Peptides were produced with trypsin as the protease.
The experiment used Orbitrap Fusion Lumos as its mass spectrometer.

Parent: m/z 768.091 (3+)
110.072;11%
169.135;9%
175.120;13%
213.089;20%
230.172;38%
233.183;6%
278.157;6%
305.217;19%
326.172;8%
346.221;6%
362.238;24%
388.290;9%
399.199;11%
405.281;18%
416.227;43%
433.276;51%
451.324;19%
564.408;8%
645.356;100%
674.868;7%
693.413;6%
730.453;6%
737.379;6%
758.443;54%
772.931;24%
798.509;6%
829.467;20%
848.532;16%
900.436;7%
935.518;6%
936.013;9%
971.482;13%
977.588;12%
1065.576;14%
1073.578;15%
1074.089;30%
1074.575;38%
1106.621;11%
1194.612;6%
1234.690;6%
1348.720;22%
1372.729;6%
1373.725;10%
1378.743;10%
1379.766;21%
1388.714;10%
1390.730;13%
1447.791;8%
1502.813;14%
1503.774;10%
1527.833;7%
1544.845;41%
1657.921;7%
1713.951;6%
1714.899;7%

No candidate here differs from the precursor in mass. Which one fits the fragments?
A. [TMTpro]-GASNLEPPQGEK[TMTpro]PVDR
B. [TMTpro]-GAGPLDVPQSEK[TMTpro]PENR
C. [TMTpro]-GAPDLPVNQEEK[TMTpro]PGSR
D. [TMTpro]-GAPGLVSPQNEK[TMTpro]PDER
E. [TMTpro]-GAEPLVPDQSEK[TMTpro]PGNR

[TMTpro]-GAPDLPVNQEEK[TMTpro]PGSR, labeled C. Matched b and y ions by option: 4 for A, 4 for B, 17 for C, 5 for D and 4 for E.

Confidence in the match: high, 90%
Annotated peaks: y1 175.120; PD internal 213.089; tag ion 305.217; PDL internal 326.172; b1 362.238; y4-NH3 399.199; a2 405.281; y4 416.227; b2 433.276; b4 645.356; y9(2+) 674.868; b5 758.443; y11(2+) 772.931; y12(2+) 829.467; y5 848.532; y14(2+) 935.518; y14(2+) iso1 936.013; y7 1106.621; y8 1234.690; y9 1348.720; y10 1447.791; y11-NH3 1527.833; y11 1544.845; y12 1657.921